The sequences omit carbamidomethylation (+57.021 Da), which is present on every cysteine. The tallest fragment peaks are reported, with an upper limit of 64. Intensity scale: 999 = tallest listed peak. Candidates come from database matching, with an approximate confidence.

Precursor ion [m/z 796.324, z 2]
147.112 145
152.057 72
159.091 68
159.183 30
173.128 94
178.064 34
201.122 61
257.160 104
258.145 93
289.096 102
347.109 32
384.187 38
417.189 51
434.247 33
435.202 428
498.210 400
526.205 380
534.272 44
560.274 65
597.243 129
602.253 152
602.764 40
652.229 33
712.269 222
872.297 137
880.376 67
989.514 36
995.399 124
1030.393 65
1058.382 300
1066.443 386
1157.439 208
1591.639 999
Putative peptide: [Gln->pyro-Glu]-QNYHADCWVCQK
Probability correct: 99%
Other possibilities: none found
PTMs: cyclisation to pyroglutamate on the N-terminus
Theoretical neutral mass: 1590.6344 Da
Share of listed intensity explained: 88%
Protein's organism: Caenorhabditis elegans
Precursor neutral mass: 1590.633 Da
Interpreted peaks: 1591.639 -> precursor, 435.202 -> y3, 498.210 -> y7^2, 1066.443 -> y8, 526.205 -> b4, 1058.382 -> b8, 712.269 -> b6, 1157.439 -> b9, 602.253 -> y9^2, 147.112 -> y1, 872.297 -> b7, 597.243 -> b5, 995.399 -> y7, 257.160 -> y2-H2O, 289.096 -> int. CQ, 258.145 -> y2-NH3, 159.091 -> immonium W, 880.376 -> y6, 417.189 -> y3-H2O, 534.272 -> y4

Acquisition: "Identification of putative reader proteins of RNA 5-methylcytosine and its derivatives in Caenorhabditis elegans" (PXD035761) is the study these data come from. The sample was sourced from Caenorhabditis elegans. Sample details: material: whole worm lysate, RNA bait pulldown; time: gravid adult; medium: NGM plates with E. coli HB101. Digestion protease: trypsin. Measured on Q Exactive. Fragment m/z values are singly charged equivalents where a charge could be assigned, and as recorded otherwise.